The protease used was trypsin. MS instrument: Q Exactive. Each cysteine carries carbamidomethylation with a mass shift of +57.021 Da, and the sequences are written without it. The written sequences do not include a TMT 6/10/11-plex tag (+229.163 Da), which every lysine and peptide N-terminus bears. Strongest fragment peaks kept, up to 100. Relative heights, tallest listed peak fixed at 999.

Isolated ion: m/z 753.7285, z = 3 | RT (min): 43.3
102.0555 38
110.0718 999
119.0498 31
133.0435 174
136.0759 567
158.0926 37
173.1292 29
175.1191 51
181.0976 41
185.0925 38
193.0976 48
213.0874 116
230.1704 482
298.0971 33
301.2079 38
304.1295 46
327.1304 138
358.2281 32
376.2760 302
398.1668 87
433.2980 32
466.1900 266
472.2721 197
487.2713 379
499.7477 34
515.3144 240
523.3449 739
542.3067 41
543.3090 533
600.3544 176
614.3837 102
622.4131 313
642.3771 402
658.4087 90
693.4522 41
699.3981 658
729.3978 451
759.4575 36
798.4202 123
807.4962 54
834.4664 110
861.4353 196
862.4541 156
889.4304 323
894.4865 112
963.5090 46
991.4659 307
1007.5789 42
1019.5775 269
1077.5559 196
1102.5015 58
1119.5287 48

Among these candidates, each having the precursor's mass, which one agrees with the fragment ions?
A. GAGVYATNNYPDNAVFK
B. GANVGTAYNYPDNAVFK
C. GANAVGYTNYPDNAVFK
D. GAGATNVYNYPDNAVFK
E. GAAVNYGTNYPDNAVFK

C, sequence GANAVGYTNYPDNAVFK. b and y ions matched to peaks: 9 for A, 11 for B, 14 for C, 9 for D and 11 for E.

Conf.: 99%
Ion assignments:
376.2760  y1 +K
523.3449  y2 +F
622.4131  y3 +V
693.4522  y4 +A
807.4962  y5 +N
1019.5775  y7 +PD
358.2281  b2 +GA
472.2721  b3 +N
543.3090  b4 +A
642.3771  b5 +V
699.3981  b6 +G
862.4541  b7 +Y
963.5090  b8 +T
1077.5559  b9 +N
515.3144  a4
614.3837  a5
834.4664  a7
185.0925  int(PD-CO)
213.0874  int(PD)
327.1304  int(PDN)
398.1668  int(PDNA)
136.0759  Imm-Y
230.1704  cleaved tag
Probable co-eluting peptide: AADIECHLQPTVIDCMR [z=3] - y1 175.1191, y3 466.1900, b3 487.2713, b4 600.3544, b5 729.3978, b6 889.4304, y8 991.4659, y9 1119.5287